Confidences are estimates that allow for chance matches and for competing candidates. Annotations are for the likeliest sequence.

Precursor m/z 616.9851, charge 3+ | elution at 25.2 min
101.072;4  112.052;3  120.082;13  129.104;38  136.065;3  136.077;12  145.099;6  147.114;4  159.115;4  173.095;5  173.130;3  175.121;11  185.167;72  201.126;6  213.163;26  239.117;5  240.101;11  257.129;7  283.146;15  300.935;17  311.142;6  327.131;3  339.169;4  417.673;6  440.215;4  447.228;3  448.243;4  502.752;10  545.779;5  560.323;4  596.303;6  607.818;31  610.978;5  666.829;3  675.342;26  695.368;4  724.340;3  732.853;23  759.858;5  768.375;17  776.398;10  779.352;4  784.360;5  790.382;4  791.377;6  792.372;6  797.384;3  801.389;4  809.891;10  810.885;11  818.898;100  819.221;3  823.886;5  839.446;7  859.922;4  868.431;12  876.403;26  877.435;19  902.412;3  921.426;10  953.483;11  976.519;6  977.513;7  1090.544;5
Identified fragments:
* 818.90 = y15++
* 185.17 = a2
* 675.34 = y12++
* 213.16 = b2
* 732.85 = y13++
* 768.38 = y14++
* 868.43 = y16++
* 136.08 = Imm-Y
* 175.12 = y1
* 953.48 = y8
* 809.89 = y15-H2O++
* 839.45 = y7
* 201.13 = int. VT
* 145.10 = int. TA-CO
* 596.30 = y10++
* 173.10 = int. TA
* 239.12 = int. TH
* 1090.54 = y9
* 545.78 = y9++
* 759.86 = y14-NH3++
* 610.98 = precursor-H2O+++
* 859.92 = y16-NH3++
* 173.13 = int. VT-CO
* 724.34 = y13-NH3++
* 666.83 = y12-NH3++
Ranked matches:
1. IVTADGTTHNYNTTGKR - 99%
Molecular formula: C77H125N25O28
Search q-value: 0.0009
Precursor neutral mass: 1847.933 Da

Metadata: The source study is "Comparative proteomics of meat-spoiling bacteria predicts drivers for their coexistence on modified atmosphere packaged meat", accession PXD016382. Experimental condition: material: bacterial cells; medium: meat simulation medium; time: exponential growth phase. Protease for the digest: trypsin. Which instrument and fragmentation? Q Exactive HF-X and HCD.